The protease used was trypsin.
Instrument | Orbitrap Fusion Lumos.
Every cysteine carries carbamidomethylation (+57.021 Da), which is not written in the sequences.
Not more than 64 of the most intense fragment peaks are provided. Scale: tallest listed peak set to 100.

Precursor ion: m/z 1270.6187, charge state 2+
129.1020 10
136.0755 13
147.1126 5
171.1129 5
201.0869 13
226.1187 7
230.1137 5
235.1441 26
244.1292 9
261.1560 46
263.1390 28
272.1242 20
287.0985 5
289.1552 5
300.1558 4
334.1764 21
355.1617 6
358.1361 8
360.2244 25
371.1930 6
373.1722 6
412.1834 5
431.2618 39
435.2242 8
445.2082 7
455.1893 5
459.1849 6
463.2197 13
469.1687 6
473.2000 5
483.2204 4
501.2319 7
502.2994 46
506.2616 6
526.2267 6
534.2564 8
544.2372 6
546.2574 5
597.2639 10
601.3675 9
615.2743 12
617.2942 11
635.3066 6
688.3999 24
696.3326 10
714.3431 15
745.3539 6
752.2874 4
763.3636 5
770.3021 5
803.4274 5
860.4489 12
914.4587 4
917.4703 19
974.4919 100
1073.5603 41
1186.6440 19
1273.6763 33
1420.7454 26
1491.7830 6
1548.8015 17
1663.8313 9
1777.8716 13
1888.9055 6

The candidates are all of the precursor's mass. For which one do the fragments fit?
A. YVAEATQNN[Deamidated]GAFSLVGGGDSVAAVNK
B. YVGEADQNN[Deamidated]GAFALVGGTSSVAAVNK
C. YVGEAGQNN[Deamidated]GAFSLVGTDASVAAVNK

A

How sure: 98%
Assignments:
129.1020,y_1-H2O
136.0755,imm(Y)
147.1126,y_1
171.1129,internal VA
201.0869,internal AE
230.1137,internal TQ
235.1441,a_2
244.1292,y_2-NH3
261.1560,y_2
263.1390,b_2
272.1242,internal AEA
287.0985,internal NN[Deamidated]G
300.1558,internal VAE
334.1764,b_3
358.1361,internal QNN[Deamidated]
360.2244,y_3
371.1930,internal VAEA
373.1722,internal AEAT
431.2618,y_4
435.2242,a_4
445.2082,b_4-H2O
459.1849,internal TQNN[Deamidated]
463.2197,b_4
502.2994,y_5
506.2616,a_5
534.2564,b_5
601.3675,y_6
617.2942,b_6-H2O
635.3066,b_6
688.3999,y_7
745.3539,b_7-H2O
763.3636,b_7
803.4274,y_8
860.4489,y_9
917.4703,y_10
974.4919,y_11
1073.5603,y_12
1186.6440,y_13
1273.6763,y_14
1420.7454,y_15
1491.7830,y_16
1548.8015,y_17
1663.8313,y_18
1777.8716,y_19
1888.9055,y_20-NH3